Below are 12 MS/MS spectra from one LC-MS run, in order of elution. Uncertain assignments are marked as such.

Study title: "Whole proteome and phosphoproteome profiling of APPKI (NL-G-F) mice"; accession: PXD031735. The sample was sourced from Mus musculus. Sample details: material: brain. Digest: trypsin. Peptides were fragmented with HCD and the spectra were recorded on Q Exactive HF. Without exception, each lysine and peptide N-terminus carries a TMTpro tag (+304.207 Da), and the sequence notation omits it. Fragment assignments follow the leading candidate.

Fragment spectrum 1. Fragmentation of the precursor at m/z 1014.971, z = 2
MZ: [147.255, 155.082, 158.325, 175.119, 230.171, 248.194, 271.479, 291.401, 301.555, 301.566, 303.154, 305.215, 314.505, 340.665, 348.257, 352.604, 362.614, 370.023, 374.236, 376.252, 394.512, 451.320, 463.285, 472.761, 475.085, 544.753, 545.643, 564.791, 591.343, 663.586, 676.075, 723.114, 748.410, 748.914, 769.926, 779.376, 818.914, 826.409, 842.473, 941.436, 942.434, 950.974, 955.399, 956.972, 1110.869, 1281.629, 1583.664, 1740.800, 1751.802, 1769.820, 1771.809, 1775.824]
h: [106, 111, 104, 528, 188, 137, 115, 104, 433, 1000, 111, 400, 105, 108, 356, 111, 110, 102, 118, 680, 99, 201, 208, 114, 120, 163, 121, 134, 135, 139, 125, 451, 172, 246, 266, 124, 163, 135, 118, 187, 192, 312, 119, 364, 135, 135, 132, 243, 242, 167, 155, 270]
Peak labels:
y1 +R	175.119
y9	941.436
b1 +A	376.252
b2 +S	463.285
b3 +Q	591.343
a1	348.257
cleaved tag	305.215
y9 isotope	942.434
Proposed peptide: ASQS[Phospho]SLESSTGPSYSR at M+1
ID confidence: 45%
Lower-ranked matches: ASQSS[Phospho]LESSTGPSYSR at M+1, probability 30%; something else, probability 25%
Localization is not certain.

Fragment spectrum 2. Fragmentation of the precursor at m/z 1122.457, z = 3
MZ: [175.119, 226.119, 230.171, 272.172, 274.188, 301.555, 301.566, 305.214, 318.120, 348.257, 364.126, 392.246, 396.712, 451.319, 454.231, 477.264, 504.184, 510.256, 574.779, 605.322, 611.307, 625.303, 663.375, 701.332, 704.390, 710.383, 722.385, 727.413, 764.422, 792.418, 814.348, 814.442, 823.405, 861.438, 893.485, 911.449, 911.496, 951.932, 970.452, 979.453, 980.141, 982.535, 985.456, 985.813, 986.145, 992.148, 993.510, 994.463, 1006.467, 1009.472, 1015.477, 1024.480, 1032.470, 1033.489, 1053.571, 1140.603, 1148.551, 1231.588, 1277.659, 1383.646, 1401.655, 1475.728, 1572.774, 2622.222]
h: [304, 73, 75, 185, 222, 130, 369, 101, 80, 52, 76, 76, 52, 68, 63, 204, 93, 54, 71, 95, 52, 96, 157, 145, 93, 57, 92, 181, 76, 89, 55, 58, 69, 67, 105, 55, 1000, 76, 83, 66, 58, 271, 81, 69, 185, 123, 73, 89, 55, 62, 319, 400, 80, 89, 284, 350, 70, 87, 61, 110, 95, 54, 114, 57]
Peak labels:
y1 +R	175.119
y2 +V	274.188
y6	727.413
y7 +S	814.442
y8 +P	911.496
y9 +A	982.535
y10 +A	1053.571
y11 +S	1140.603
y12 +H	1277.659
b1 +S	392.246
b3 +RD	663.375
b4 +E	792.418
b4++	396.712
y6-NH3	710.383
y8-H2O	893.485
y14-H3PO4	1475.728
y15-H3PO4	1572.774
b5-H3PO4	861.438
b7-H3PO4++	510.256
b8-H3PO4	1148.551
b8-H3PO4++	574.779
b9-H3PO4++	625.303
a4	764.422
internal-PQ	226.119
internal-PQVE	454.231
cleaved tag	305.214
Proposed peptide: SRDES[Phospho]ASETS[Phospho]T[Phospho]PS[Phospho]EHSAAPSPQVEVR
ID confidence: 50%
Lower-ranked matches: SRDESAS[Phospho]ETS[Phospho]T[Phospho]PS[Phospho]EHSAAPSPQVEVR, probability 35%
Localization is not certain.
Source protein: Unconventional myosin-XVIIIa (Myo18a, Q9JMH9)

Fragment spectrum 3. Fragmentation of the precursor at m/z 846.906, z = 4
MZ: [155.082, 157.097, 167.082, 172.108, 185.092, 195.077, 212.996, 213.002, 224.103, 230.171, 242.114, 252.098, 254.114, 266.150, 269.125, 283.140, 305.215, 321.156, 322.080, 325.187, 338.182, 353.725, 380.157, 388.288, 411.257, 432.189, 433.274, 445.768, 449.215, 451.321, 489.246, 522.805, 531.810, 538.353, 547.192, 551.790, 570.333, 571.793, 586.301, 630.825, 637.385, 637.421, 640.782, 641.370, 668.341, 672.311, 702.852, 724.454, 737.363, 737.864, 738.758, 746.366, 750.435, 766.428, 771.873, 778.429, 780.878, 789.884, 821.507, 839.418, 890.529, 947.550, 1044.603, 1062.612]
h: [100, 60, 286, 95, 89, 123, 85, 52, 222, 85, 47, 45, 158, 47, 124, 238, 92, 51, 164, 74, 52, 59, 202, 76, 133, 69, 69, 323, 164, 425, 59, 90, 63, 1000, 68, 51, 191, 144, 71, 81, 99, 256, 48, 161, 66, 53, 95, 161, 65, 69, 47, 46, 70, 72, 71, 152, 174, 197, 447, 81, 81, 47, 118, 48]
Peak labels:
y1 +K	451.321
y2 +S	538.353
y3 +V	637.421
y4 +S	724.454
y5 +P	821.507
y5++	411.257
y8++ +PGS[Phospho]	571.793
b2 +GA	433.274
b3 +H	570.333
b4 +A	641.370
b5 +H	778.429
y4-H2O++	353.725
y6-H3PO4	890.529
y6-H3PO4++	445.768
y7-H3PO4	947.550
y8-H3PO4	1044.603
y8-H3PO4++	522.805
b9-H3PO4++	551.790
b11-H3PO4++	630.825
b13-H3PO4++	702.852
b14-H3PO4++	746.366
b15-H3PO4++	789.884
b16-H3PO4++	839.418
a5	750.435
internal-GP	155.082
internal-PS-CO	157.097
internal-PS-H2O	167.082
internal-PS	185.092
internal-SPG-H2O	224.103
internal-SPG	242.114
internal-PGQ	283.140
internal-S[Phospho]GP	322.080
cleaved tag	305.215
Proposed peptide: GAHAHS[Phospho]GPTSAGSSSVPSPGQPGS[Phospho]PSVSK at M+1
ID confidence: 55%
Lower-ranked matches: GAHAHSGPT[Phospho]SAGSSSVPSPGQPGS[Phospho]PSVSK at M+1, probability 30%; GAHAHSGPTS[Phospho]AGSSSVPSPGQPGS[Phospho]PSVSK at M+1, probability 5%
Localization is not certain.
Source protein: Protein piccolo (Pclo, Q9QYX7)

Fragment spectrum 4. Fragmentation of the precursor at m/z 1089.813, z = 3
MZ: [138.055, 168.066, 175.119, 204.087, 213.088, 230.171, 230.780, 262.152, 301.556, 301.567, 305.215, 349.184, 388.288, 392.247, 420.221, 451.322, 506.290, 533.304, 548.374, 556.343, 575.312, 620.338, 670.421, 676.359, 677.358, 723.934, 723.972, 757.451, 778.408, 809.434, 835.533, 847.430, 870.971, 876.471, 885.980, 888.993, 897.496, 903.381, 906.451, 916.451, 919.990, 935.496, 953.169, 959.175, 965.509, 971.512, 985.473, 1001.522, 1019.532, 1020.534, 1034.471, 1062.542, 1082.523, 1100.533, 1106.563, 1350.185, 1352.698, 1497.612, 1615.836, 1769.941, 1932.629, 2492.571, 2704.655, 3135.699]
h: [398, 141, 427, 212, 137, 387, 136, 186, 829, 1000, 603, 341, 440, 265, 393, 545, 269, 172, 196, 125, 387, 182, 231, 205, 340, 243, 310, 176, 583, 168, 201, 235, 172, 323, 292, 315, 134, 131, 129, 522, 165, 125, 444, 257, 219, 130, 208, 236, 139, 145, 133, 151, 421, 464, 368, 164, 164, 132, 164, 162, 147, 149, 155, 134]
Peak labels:
y1 +R	175.119
y2 +S	262.152
y3 +S	349.184
y4 +A	420.221
y5 +I	533.304
y6 +S	620.338
y7 +G	677.358
y8 +T	778.408
b1 +S	392.247
b2 +N	506.290
b5 +S[Phospho]TE	903.381
y9-H3PO4	847.430
b3-H3PO4	575.312
b4-H3PO4	676.359
b6-H3PO4	906.451
b7-H3PO4	1019.532
cleaved tag	305.215
b7-H3PO4 isotope	1020.534
Proposed peptide: SNS[Phospho]TETLS[Phospho]PAKS[Phospho]PSSS[Phospho]TGSIASSR
ID confidence: 75%
Lower-ranked matches: SNS[Phospho]TETLS[Phospho]PAKS[Phospho]PS[Phospho]SSTGSIASSR, probability 15%; SNS[Phospho]TETLS[Phospho]PAKS[Phospho]PSS[Phospho]STGSIASSR, probability 10%
Localization is not certain.
Source protein: Disintegrin and metalloproteinase domain-containing protein 22 (Adam22, Q9R1V6)

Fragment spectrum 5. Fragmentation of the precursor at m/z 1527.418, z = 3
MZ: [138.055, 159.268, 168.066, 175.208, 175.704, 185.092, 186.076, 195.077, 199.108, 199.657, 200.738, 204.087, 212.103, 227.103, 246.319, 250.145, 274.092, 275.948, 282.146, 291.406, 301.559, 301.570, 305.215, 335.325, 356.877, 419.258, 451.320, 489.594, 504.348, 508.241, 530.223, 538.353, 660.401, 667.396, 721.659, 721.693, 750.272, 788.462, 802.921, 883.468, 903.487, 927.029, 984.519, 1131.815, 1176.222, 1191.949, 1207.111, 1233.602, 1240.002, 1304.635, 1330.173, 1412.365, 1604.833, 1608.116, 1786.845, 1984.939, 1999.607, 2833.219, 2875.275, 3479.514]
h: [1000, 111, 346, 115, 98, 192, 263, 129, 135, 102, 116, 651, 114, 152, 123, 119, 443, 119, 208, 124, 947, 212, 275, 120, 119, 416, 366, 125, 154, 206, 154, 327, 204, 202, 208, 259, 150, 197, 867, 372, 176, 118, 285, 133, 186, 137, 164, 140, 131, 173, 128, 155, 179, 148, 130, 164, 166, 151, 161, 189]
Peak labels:
y1 +K	451.320
y2 +S	538.353
y3 +E	667.396
y5 +SE	883.468
y6 +T	984.519
y12	1604.833
y12++	802.921
b1 +N	419.258
b3 +IQ	660.401
b4 +Q	788.462
b5 +D	903.487
b8 +NSE	1233.602
b9 +A	1304.635
a2	504.348
internal-SPP	282.146
internal-PPSPE	508.241
cleaved tag	305.215
Proposed peptide: NIQQDNSEAGTQPQVQTDGQQTSQSPPSPELTSEESK at M+1
ID confidence: 85%
Lower-ranked matches: something else, probability 15%
Mods: only the fixed ones
Share of listed intensity explained: 35%
Source protein: Heat shock protein 105 kDa (Hsph1, Q61699)

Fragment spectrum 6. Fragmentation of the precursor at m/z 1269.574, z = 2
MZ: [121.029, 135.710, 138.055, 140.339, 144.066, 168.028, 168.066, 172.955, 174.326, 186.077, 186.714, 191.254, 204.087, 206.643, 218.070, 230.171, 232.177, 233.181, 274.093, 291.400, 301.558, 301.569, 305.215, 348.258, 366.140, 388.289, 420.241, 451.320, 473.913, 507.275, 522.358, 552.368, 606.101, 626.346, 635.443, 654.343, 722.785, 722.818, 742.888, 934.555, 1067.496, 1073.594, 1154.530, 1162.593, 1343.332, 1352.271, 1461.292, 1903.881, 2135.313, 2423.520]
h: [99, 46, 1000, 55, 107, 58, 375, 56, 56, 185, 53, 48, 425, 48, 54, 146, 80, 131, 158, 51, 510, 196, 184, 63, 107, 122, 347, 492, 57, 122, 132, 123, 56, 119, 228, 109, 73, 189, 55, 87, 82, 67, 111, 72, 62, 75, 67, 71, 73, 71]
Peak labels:
y1 +K	451.320
y2 +A	522.358
y3 +L	635.443
y6 +PSD	934.555
b1 +D	420.241
b2 +S	507.275
b3 +F	654.343
b7-H2O	1067.496
b8-H3PO4	1154.530
a3	626.346
cleaved tag	305.215
Proposed peptide: DSFSQESS[Phospho]PSS[Phospho]PSDLAK at M+1
ID confidence: 20%
Lower-ranked matches: DSFS[Phospho]QESSPSS[Phospho]PSDLAK at M+1, probability 20%; DSFSQES[Phospho]SPSS[Phospho]PSDLAK at M+1, probability 15%; DSFS[Phospho]QESSPS[Phospho]SPSDLAK at M+1, probability 10%; something else, probability 35%
Localization is not certain.

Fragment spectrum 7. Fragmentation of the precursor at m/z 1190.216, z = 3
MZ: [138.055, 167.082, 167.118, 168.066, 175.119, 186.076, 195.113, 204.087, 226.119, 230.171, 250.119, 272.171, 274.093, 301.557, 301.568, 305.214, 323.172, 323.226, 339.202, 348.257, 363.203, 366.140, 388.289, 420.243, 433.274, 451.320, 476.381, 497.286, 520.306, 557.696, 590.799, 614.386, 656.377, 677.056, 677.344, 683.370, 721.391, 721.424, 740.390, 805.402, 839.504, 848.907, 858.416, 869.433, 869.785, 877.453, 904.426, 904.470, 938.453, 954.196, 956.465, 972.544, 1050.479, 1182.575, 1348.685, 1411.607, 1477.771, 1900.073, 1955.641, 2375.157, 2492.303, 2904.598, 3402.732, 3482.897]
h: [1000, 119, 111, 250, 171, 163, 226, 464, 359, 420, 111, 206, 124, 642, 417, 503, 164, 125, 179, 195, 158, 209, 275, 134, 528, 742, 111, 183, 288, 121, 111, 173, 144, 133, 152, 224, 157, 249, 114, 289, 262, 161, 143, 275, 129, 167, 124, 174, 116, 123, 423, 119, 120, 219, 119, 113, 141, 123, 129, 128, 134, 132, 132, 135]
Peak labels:
y1 +K	451.320
y2 +Y	614.386
y5 +DRS	972.544
b1 +Q	433.274
b2 +S	520.306
b3 +Y	683.370
b4 +G	740.390
b5 +E	869.433
b6 +S	956.465
y4-H2O	839.504
y12-H3PO4++	848.907
b6-H2O	938.453
internal-PQL	339.202
cleaved tag	305.214
Proposed peptide: QSYGESPQLLS[Phospho]PTPT[Phospho]EGDQDDRSYK at M+2
ID confidence: 30%
Lower-ranked matches: QSYGESPQLLSPT[Phospho]PT[Phospho]EGDQDDRSYK at M+2, probability 30%; QSYGESPQLLSPT[Phospho]PTEGDQDDRS[Phospho]YK at M+2, probability 10%; QSYGESPQLLS[Phospho]PTPTEGDQDDRS[Phospho]YK at M+2, probability 10%; something else, probability 20%
Localization is not certain.

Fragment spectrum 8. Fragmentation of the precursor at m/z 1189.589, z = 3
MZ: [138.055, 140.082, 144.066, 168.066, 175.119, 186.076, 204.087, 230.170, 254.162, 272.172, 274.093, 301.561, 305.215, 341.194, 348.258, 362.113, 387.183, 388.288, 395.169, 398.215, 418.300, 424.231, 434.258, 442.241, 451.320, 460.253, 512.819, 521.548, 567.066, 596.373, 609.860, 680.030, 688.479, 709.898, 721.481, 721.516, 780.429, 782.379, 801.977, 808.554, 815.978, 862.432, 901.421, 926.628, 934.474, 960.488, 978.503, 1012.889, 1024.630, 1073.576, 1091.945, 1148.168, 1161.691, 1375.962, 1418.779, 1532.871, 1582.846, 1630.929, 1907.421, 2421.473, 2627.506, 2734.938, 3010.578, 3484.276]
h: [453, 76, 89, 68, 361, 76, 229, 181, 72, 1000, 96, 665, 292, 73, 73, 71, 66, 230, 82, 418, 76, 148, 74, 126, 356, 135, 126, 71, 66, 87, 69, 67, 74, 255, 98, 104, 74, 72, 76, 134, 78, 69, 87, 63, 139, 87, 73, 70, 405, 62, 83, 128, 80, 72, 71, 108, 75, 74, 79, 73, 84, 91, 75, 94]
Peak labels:
y1 +R	175.119
y2 +P	272.172
b2 +AK	808.554
b4 +TD	1024.630
b4++	512.819
b5 +H	1161.691
b6++ +G	609.860
b8 +AE	1418.779
b8++	709.898
b10 +IV	1630.929
b10++	815.978
y2-H2O	254.162
y3-H3PO4	341.194
y4-H3PO4	442.241
b13-H3PO4++	1148.168
a1	348.258
internal-HGAE	395.169
cleaved tag	305.215
Proposed peptide: AKTDHGAEIVYKS[Phospho]PVVS[Phospho]GDTS[Phospho]PR
ID confidence: 90%
Mods: phosphorylation on S13, phosphorylation on S17 and phosphorylation on S21
Share of listed intensity explained: 38%
Source protein: Microtubule-associated protein tau (Mapt, P10637)

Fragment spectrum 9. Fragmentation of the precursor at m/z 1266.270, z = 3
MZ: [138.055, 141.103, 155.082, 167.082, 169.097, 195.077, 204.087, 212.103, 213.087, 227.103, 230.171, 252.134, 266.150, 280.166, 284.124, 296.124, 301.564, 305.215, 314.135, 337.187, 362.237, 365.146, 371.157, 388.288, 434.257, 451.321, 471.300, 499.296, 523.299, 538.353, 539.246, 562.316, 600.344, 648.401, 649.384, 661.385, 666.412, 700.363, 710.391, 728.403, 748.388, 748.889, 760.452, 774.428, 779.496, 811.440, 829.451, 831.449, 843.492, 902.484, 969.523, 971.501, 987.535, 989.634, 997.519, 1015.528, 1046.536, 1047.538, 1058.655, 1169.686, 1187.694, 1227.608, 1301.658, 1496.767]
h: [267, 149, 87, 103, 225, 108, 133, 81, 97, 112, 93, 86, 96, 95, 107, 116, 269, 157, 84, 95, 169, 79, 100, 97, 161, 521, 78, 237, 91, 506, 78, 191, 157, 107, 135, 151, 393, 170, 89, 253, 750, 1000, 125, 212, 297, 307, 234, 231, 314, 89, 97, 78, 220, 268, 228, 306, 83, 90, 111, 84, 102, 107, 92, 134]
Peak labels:
y1 +K	451.321
y2 +S	538.353
y3 +Q	666.412
y4 +L	779.496
y6 +PL	989.634
b1 +G	362.237
b2 +H	499.296
b3 +T	600.344
b4 +Q	728.403
b5 +T	829.451
b6 +W	1015.528
b8 +PD	1227.608
y3-H2O	648.401
y3-NH3	649.384
y7-H3PO4	1058.655
y8-H3PO4	1187.694
y10-NH3++	748.388
b4-H2O	710.391
b5-H2O	811.440
b6-H2O	997.519
a2	471.300
a6	987.535
internal-PD	213.087
internal-PE	227.103
internal-PDT-H2O	296.124
internal-PDT	314.135
cleaved tag	305.215
y10-NH3++ isotope	748.889
Proposed peptide: GHTQTWPDTSS[Phospho]PEVM[Oxidation]QTQVES[Phospho]PLLQSK at M+1
ID confidence: 55%
Lower-ranked matches: GHTQTWPDTS[Phospho]SPEVM[Oxidation]QTQVES[Phospho]PLLQSK at M+1, probability 15%; GHTQTWPDTSSPEVM[Oxidation]QT[Phospho]QVES[Phospho]PLLQSK at M+1, probability 15%; GHTQTWPDT[Phospho]SSPEVM[Oxidation]QTQVES[Phospho]PLLQSK at M+1, probability 10%
Localization is not certain.
Source protein: Serine/arginine repetitive matrix protein 2 (Srrm2, Q8BTI8)

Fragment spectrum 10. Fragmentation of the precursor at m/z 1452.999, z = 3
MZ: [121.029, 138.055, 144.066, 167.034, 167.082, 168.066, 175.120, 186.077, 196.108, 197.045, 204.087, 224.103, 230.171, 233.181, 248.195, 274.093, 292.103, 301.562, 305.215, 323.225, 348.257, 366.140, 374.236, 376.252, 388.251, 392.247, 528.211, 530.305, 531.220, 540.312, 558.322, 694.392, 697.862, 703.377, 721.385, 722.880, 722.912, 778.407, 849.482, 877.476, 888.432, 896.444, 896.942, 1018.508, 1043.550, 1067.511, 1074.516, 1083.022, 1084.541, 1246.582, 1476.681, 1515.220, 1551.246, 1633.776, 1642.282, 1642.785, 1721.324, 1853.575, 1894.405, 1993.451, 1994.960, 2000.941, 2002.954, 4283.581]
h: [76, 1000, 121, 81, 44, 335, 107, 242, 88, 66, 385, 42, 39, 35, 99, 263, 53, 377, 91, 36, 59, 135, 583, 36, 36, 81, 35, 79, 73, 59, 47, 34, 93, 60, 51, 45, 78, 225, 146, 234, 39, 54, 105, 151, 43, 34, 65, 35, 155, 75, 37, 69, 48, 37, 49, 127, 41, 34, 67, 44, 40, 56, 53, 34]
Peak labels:
y1 +R	175.120
y4 +QLN	530.305
y10	1084.541
y13++ +GPR	697.862
y18++	896.444
y20++ +PF	1018.508
y21++ +E	1083.022
b1 +S	392.247
y10-NH3	1067.511
y21-NH3++	1074.516
y33-H3PO4++	1642.282
b3-H3PO4	558.322
b4-H3PO4	721.385
b5-H3PO4	778.407
b6-H3PO4	877.476
cleaved tag	305.215
y18++ isotope	896.942
y33-H3PO4++ isotope	1642.785
Proposed peptide: SPS[Phospho]YGVPSAPPTLEGS[Phospho]AEEPFPGGGEGPRPGPSSEQLNR at M+1
ID confidence: 30%
Lower-ranked matches: SPS[Phospho]YGVPSAPPT[Phospho]LEGSAEEPFPGGGEGPRPGPSSEQLNR at M+1, probability 20%; SPS[Phospho]YGVPS[Phospho]APPTLEGSAEEPFPGGGEGPRPGPSSEQLNR at M+1, probability 20%; S[Phospho]PSYGVPSAPPTLEGS[Phospho]AEEPFPGGGEGPRPGPSSEQLNR at M+1, probability 10%; something else, probability 20%
Localization is not certain.

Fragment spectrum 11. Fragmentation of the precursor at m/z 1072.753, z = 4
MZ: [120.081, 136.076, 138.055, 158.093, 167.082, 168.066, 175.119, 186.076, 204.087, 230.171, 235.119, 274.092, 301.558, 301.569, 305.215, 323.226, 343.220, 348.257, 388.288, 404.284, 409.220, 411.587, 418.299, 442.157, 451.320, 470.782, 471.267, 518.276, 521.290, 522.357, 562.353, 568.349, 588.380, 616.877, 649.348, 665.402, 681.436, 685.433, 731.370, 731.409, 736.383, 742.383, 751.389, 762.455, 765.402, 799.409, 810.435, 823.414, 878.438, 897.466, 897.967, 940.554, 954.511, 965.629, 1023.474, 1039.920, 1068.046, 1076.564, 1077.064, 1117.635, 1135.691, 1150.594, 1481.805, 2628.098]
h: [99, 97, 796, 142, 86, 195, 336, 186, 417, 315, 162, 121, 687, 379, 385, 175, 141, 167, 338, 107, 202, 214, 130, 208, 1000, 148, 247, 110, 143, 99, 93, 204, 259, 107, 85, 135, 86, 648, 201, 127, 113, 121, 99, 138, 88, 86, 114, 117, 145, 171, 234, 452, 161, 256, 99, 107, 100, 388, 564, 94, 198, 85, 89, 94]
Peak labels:
y1 +K	451.320
y2 +H	588.380
y3 +P	685.433
y3++	343.220
y6 +PSA	940.554
y6++	470.782
b7-H3PO4	1117.635
b10-H3PO4++	742.383
b11-H3PO4++	799.409
internal-PNDD	442.157
Imm-F	120.081
cleaved tag	305.215
Proposed peptide: FRT[Phospho]PSELHNDNFS[Phospho]LSTIAEGSHPNDDPSAPHK at M+2
ID confidence: 10%
Lower-ranked matches: FRT[Phospho]PSELHNDNFSLS[Phospho]TIAEGSHPNDDPSAPHK at M+2, probability 10%; FRT[Phospho]PSELHNDNFSLSTIAEGS[Phospho]HPNDDPSAPHK at M+2, probability 10%; FRT[Phospho]PSELHNDNFSLST[Phospho]IAEGSHPNDDPSAPHK at M+2, probability 5%; something else, probability 65%
Localization is not certain.

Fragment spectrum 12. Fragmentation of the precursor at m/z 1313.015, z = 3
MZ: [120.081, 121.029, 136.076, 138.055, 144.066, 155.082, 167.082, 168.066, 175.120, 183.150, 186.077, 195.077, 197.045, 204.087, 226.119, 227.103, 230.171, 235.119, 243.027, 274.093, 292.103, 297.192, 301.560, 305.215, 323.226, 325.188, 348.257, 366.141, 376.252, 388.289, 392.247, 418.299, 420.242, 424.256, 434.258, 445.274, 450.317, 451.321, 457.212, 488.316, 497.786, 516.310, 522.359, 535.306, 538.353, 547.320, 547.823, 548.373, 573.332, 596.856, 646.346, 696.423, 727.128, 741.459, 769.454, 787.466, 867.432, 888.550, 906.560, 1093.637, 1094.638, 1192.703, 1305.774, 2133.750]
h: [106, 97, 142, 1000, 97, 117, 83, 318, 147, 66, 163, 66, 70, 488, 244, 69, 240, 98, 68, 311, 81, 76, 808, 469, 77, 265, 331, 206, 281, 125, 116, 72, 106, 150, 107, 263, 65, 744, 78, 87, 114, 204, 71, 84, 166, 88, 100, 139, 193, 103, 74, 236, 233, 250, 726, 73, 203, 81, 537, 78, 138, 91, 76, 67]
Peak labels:
y1 +K	451.321
y2 +S	538.353
y4 +GT	696.423
y6 +PL	906.560
y8 +ST	1094.638
y8++	547.823
b1 +A	376.252
b6	867.432
y6-H2O	888.550
b2-H3PO4	445.274
b3-H3PO4	516.310
b4-H3PO4	573.332
b6-H3PO4	769.454
b10-H3PO4	1093.637
b11-H3PO4	1192.703
a1	348.257
internal-AGP	226.119
internal-AGPV	325.188
internal-PGAVV	424.256
cleaved tag	305.215
Proposed peptide: AS[Phospho]AGPVPGAVVIAEGLHPSLPS[Phospho]PTGNSTPLGTSK at M+2
ID confidence: 45%
Lower-ranked matches: AS[Phospho]AGPVPGAVVIAEGLHPS[Phospho]LPSPTGNSTPLGTSK at M+2, probability 20%; AS[Phospho]AGPVPGAVVIAEGLHPSLPSPT[Phospho]GNSTPLGTSK at M+2, probability 15%; something else, probability 20%
Localization is not certain.
Source protein: TBC1 domain family member 10B (Tbc1d10b, Q8BHL3)